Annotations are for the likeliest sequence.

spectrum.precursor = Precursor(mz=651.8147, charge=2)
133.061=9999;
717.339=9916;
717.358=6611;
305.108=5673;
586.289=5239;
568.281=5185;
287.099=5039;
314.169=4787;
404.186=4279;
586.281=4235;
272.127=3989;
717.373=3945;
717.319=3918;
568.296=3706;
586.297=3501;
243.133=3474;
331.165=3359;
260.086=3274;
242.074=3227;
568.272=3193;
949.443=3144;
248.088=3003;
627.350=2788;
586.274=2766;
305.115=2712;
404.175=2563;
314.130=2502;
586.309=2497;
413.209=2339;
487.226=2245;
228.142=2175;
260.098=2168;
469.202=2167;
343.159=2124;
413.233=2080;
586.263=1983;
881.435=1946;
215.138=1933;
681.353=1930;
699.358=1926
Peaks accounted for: 133.061 y1 +N; 248.088 y2 +D; 305.108 y3 +G; 404.175 y4 +V; 717.339 y7 +IEA; 260.086 b3 +GSD; 586.281 b7; 699.358 b8 +I; 287.099 y3-H2O; 242.074 b3-H2O; 469.202 b6-H2O; 568.272 b7-H2O; 681.353 b8-H2O; 881.435 b10-H2O; 215.138 int(IE-CO); 243.133 int(IE); 314.169 int(IEA); 343.159 int(DVAG)
First choice: GSDVAGVIEAVGDN, very strong, 99%
Modified residues: none
Elemental formula: C53H87N15O23
Calculated monoisotopic mass: 1301.6099 Da
Explained intensity: 49%
Bonds covered: 7 of 13
Protein: Quinone oxidoreductase (CRYZ, Q08257)
Protein positions: 70-83
Species: Homo sapiens
Measured neutral mass: 1301.615 Da
Order taken from the database: G1-D3, V4-V7, E9-A10

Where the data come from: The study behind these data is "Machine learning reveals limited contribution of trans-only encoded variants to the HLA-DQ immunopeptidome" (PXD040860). In terms of species, the sample is from Homo sapiens. The sample: run type: fraction series; strain: IHW09090; material: HLA-homozygous B lymphoblastoid cells; medium: RPMI with 15% fetal bovine serum and sodium pyruvate; extract: HLA-DQ-bound peptides (SPVL3 antibody affinity eluate); fraction: RP-HPLC fraction 21. Enzyme field: none; sample not digested. The instrument in this experiment was TripleTOF 5600.